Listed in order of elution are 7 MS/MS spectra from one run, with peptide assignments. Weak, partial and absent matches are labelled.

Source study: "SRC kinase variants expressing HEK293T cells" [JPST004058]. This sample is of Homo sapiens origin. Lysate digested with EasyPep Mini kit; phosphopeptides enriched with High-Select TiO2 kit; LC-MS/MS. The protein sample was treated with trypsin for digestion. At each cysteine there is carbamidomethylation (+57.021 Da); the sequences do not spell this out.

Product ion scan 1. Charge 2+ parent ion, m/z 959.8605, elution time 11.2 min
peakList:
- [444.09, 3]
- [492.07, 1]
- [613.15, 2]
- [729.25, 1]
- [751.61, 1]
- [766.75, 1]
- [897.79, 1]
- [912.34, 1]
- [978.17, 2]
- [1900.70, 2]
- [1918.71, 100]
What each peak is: precursor at 1918.71; b6 at 729.25
Top hit: VNNASY[Phospho]CPHCGEESSK
ID confidence: 50%
Other possibilities: other, 50%

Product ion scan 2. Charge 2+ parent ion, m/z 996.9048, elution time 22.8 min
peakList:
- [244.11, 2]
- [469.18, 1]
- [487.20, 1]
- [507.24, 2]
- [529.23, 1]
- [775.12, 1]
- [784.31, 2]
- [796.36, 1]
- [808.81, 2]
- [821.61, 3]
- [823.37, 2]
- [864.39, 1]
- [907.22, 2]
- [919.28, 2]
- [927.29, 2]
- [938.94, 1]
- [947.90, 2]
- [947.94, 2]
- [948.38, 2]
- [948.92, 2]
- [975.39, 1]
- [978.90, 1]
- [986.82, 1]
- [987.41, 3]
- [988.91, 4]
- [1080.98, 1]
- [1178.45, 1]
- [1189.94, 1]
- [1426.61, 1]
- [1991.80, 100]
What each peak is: precursor-H3PO4 2+ at 947.90; b7-H3PO4 at 784.31; b4 at 529.23; y3-H2O at 469.18; y3 at 487.20
Top hit: REDQEGS[Phospho]PPETSLPY[Phospho]K
ID confidence: 45%
Other possibilities: REDQEGSPPETS[Phospho]LPY[Phospho]K, 10%; REDQEGSPPET[Phospho]SLPY[Phospho]K, 5%; other, 40%
These differ only in where the modification sits.

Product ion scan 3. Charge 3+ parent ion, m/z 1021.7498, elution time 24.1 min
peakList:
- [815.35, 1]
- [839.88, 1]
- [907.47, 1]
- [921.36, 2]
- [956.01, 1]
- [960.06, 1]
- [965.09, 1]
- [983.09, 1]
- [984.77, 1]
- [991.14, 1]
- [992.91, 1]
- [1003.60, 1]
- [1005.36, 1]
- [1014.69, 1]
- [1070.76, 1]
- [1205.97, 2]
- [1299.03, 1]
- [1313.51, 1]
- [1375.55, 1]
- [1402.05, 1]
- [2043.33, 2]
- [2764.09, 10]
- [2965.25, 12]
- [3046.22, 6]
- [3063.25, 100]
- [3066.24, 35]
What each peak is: precursor at 3063.25; y26 at 2764.09; b27 2+ at 1402.05
Top hit: VAEPGAEATSSTGEES[Phospho]GS[Phospho]EHPPAVPMHNK
ID confidence: 5%
Other possibilities: VAEPGAEATSS[Phospho]TGEESGS[Phospho]EHPPAVPMHNK, 5%; VAEPGAEATS[Phospho]STGEESGS[Phospho]EHPPAVPMHNK, 5%; VAEPGAEATSS[Phospho]TGEES[Phospho]GSEHPPAVPMHNK, 5%; other, 80%
These differ only in where the modification sits.

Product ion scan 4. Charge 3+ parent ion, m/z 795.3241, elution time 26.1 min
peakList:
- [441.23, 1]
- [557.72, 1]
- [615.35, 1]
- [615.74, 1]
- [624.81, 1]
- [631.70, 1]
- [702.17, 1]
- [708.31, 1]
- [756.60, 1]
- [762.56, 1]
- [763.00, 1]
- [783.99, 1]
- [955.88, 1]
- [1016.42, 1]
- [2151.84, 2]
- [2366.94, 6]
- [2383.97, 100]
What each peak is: precursor at 2383.97; y16-NH3 at 2151.84; y8 2+ at 441.23; y6 at 615.35; y14 2+ at 955.88
Top hit: SKEEY[Phospho]QQTWY[Phospho]HEGPNSLK
ID confidence: 45%
Other possibilities: SKEEYQQT[Phospho]WY[Phospho]HEGPNSLK, 5%; SKEEY[Phospho]QQT[Phospho]WYHEGPNSLK, 5%; other, 45%
These differ only in where the modification sits.

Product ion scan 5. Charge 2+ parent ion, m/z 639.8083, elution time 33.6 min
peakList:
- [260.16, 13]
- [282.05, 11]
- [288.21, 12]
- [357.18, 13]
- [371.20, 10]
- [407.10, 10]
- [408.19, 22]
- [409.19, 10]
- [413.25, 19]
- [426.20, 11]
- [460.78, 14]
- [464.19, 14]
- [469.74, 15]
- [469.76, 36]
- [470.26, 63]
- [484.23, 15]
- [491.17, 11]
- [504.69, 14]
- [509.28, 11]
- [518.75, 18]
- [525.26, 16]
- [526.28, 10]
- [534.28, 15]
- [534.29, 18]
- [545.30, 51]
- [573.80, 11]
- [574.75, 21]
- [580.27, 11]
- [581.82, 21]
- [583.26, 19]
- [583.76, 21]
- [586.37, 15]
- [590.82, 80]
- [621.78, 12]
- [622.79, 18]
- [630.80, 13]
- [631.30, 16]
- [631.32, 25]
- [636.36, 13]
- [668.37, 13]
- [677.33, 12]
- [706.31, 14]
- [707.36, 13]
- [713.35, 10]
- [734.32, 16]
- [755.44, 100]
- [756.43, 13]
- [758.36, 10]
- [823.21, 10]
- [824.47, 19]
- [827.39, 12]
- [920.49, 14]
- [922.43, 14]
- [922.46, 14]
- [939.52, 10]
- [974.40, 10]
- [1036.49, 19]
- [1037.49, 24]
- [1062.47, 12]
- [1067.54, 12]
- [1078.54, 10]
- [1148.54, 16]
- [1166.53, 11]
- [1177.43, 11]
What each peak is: y7 at 755.44; precursor-H3PO4 2+ at 590.82; y5 at 545.30; y9-H3PO4 2+ at 469.76; y9 isotope at 1037.49; y10-NH3 2+ at 574.75; y9 at 1036.49; y10 2+ at 583.26; y8-H3PO4 at 824.47; y9 2+ at 518.75; b6 at 734.32; precursor-NH3 2+ at 631.30; y10-H3PO4 2+ at 534.28; y8 at 922.43; b3 at 357.18; precursor-H2O 2+ at 630.80; y10-H3PO4 at 1067.54; y2 at 288.21; b4-H3PO4 at 426.20; int NS[Phospho] at 282.05; int LGEA at 371.20; b9-NH3 at 974.40
Top hit: LENS[Phospho]PLGEALR
ID confidence: 99%
Other possibilities: n/a
Protein match: OCIA domain-containing protein 1 (OCIAD1, Q9NX40)

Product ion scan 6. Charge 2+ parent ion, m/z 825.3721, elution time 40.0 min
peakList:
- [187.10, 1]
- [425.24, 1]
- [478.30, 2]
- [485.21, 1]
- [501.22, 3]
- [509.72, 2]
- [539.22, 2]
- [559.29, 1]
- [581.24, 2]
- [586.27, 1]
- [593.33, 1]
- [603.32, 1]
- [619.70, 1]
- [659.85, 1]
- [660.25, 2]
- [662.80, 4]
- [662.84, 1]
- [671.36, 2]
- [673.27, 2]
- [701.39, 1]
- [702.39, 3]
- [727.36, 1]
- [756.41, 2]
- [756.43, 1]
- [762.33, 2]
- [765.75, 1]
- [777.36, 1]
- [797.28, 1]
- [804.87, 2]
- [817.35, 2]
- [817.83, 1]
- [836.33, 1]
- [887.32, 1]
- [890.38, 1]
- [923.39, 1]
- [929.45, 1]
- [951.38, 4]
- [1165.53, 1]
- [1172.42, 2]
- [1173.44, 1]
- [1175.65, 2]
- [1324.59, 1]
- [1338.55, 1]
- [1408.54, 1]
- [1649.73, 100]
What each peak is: precursor at 1649.73; b9 2+ at 660.25; b8 at 1172.42; y4 at 478.30; y9 at 1165.53; y5 at 593.33; b3 at 485.21; b5 at 727.36; y7 at 923.39; y10 at 1408.54
Top hit: KIY[Phospho]EIY[Phospho]SDFALK
ID confidence: 90%
Other possibilities: n/a
Protein match: Trafficking protein particle complex subunit 4 (TRAPPC4, Q9Y296)

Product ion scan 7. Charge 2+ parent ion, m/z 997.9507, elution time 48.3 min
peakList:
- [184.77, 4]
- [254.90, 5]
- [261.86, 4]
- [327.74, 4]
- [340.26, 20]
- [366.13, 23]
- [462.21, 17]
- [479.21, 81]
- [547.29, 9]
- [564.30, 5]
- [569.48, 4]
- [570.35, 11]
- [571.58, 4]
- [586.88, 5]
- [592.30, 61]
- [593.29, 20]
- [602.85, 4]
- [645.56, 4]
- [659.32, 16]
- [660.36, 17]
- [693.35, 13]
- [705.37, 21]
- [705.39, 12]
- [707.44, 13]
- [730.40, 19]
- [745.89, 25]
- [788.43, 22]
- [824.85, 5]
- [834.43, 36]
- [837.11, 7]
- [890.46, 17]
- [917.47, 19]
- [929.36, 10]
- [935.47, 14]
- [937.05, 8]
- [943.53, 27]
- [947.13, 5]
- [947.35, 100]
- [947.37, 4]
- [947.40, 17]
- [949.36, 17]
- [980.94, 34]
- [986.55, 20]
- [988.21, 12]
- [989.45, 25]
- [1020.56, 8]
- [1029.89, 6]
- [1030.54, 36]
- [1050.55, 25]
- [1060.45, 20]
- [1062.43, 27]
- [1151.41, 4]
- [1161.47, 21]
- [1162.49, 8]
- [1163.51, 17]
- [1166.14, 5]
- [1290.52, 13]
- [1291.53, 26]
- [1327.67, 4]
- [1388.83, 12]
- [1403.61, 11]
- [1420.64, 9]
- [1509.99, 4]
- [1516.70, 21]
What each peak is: y7 at 947.35; b4 at 479.21; b5 at 592.30; b9-H2O at 1030.54; b7 at 834.43; precursor-NH3 2+ at 989.45; b3 at 366.13; y12 at 1516.70; y9 at 1161.47; int LIL at 340.26; y8 at 1060.45; b8-H2O at 917.47; b8 at 935.47; y10 at 1290.52; b6 at 705.39; y11 at 1403.61; y7-H2O at 929.36
Top hit: DSYLILETLPTEY[Phospho]DSR
ID confidence: 90%
Other possibilities: n/a
Protein match: 26S proteasome regulatory subunit 6A (PSMC3, P17980)